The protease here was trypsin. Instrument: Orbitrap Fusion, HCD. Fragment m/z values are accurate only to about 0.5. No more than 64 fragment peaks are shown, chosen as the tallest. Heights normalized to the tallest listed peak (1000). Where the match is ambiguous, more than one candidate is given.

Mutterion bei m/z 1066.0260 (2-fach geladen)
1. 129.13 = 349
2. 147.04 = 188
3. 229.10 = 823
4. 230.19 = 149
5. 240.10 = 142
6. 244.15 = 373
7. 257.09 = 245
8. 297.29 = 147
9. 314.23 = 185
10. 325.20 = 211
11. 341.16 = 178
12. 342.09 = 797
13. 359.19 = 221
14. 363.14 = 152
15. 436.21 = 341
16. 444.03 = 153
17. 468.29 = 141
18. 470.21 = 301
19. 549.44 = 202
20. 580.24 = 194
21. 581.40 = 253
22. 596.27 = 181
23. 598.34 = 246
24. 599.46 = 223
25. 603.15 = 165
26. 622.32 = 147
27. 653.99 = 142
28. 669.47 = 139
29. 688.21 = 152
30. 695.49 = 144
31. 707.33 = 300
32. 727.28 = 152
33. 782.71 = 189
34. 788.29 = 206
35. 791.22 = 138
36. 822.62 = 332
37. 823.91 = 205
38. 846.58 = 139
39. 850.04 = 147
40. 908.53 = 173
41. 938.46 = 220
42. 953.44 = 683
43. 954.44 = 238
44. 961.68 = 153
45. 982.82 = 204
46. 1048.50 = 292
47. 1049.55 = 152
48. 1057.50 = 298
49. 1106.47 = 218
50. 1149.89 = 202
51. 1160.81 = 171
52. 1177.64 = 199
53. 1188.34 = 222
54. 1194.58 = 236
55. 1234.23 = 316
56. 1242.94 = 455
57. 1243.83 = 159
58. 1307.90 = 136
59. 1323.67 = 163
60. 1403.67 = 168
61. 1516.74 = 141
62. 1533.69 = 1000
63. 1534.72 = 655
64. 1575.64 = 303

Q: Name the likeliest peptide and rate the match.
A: NNIQQPLEQLGNADNFTSK
Probability: 0.99

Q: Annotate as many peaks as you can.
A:
147.04: y1
596.27: y5
953.44: y9
1194.58: y11
1323.67: y12
1533.69: y14
229.10: b2
342.09: b3
470.21: b4
598.34: b5
695.49: b6
129.13: y1-18
1177.64: y11-17
1516.74: y14-17
822.62: y15-18^2
325.20: b3-17
580.24: b5-18
581.40: b5-17
1403.67: b13-17
314.23: a3
1048.50: b9-17 or y10-18
954.44: y9 M+1
1534.72: y14 M+1

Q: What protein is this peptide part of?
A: Wings apart-like protein homolog (wapl.S, A0A8J0U1Y2), residues 94 to 112.